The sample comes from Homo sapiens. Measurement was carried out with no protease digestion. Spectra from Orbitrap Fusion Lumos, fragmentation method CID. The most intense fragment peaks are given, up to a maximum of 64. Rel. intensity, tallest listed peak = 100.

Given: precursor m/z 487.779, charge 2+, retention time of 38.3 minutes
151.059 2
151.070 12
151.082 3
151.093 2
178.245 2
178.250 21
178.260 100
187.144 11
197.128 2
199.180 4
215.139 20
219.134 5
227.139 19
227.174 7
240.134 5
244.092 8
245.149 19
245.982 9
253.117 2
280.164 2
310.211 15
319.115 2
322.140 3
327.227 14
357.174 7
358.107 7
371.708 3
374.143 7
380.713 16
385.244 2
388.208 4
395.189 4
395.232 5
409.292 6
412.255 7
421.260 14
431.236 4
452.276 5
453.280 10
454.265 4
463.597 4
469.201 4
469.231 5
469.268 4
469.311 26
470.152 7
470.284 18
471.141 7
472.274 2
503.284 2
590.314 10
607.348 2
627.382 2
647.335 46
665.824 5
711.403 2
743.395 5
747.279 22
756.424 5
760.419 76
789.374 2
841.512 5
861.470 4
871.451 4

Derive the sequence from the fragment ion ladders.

Given a precursor m/z of 487.779 and a charge of 2+, the neutral mass equals 973.543 Da.

y ions: C-terminus first, starting mass water plus a proton (19.018):
y ion 503.284: +484.266 = a gap (residues unknown)
y ion 590.314: +87.030 = S
y ion 647.335: +57.021 = G
y ion 760.419: +113.084 = L/I
y ion 861.470: +101.051 = T
The last y ion falls 113.08 short of MH+, which corresponds to L/I

The b ladder begins at 1.007 (a proton) and is read from the N-terminus:
b2 215.139: +214.132 = a mass that would fit L/I + T
b4 385.244: +170.105 = a mass that would fit A + V, or G + L/I
b5 472.274: +87.030 = S
b ion 841.512: +369.238 = a gap (residues unknown)
Gap between the last b ion and the whole peptide (MH+, less water): 115.03 = D

That gives LTLGS{369.238}D; these steps do not settle the rest. I and L are not distinguished.

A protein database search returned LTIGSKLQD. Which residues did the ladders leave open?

Gap 369.238 -> KLQ (369.238)
The peptide's calculated mass is 973.544 Da.

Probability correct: 99%
Peak annotations: 503.284: y4 | 590.314: y5 | 647.335: y6 | 760.419: y7 | 380.713: y7^2 | 861.470: y8 | 431.236: y8^2 | 215.139: b2 | 385.244: b4 | 472.274: b5 | 841.512: b8 | 421.260: b8^2 | 244.092: y2-18 | 357.174: y3-18 | 743.395: y7-17 | 371.708: y7-18^2 | 197.128: b2-18 | 310.211: b3-18 | 454.265: b5-18 | 412.255: b8-18^2 | 187.144: a2